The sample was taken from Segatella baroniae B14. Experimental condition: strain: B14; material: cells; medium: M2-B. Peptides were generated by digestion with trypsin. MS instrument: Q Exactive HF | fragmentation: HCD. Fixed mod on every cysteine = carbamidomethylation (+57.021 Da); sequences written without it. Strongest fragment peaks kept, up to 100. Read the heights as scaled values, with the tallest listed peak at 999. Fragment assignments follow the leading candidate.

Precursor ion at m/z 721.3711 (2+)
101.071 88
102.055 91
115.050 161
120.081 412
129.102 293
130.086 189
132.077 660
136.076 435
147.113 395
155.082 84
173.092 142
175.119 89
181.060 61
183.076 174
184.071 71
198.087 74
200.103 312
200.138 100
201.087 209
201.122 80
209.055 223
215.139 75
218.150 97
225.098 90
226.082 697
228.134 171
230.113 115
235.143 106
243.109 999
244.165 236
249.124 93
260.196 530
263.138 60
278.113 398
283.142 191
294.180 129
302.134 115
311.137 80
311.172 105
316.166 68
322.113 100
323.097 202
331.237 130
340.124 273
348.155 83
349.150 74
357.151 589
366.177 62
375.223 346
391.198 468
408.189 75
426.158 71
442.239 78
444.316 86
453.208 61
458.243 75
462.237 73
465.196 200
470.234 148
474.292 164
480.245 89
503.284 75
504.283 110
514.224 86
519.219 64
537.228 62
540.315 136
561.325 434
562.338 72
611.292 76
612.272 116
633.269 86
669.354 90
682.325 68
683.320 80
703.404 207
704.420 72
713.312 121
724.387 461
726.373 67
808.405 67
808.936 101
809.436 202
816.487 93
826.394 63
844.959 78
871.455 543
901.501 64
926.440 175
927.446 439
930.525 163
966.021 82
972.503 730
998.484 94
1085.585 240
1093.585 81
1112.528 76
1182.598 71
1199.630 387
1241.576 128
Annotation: y1 +K 147.113; y2 +I 260.196; y3 +D 375.223; y4 +V 474.292; y5 +S 561.325; y6 +Y 724.387; y7 +F 871.455; y8 +T 972.503; y9 +L 1085.585; y10 +N 1199.630; b2 +NQ 243.109; b3 +N 357.151; b4 +L 470.234; y1-H2O 129.102; y1-NH3 130.086; y10-NH3 1182.598; b2-H2O 225.098; b2-NH3 226.082; b3-NH3 340.124; b4-NH3 453.208; a4 442.239; int. NL-CO 200.138; int. LT 215.139; int. NL 228.134; int. TF 249.124; int. FY-CO 283.142; int. SVD 302.134; int. FY 311.137; int. YSVD 465.196; imm. Q 101.071; imm. F 120.081; imm. Y 136.076
Best match: NQNLTFYSVDIK
Estimated confidence: confident
Lower-ranked matches: none
PTMs: none | Molecular formula: C65H100N16O21 | Error: +1.9 ppm | Intensity explained: 52% | Backbone bonds with an ion: 10 of 11 | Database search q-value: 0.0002 | From protein: Uncharacterized protein (PBR_1252, D8DTK1) | Taxon: Segatella baroniae | Neutral mass: 1440.728 Da | Order not shown by the fragments: N1-Q2
Apparently also in the isolation window: AQENAPFAMADFK (2+), giving b2 200.103; y2 294.180; y4 480.245; b5 514.224; y6 682.325; y8 926.440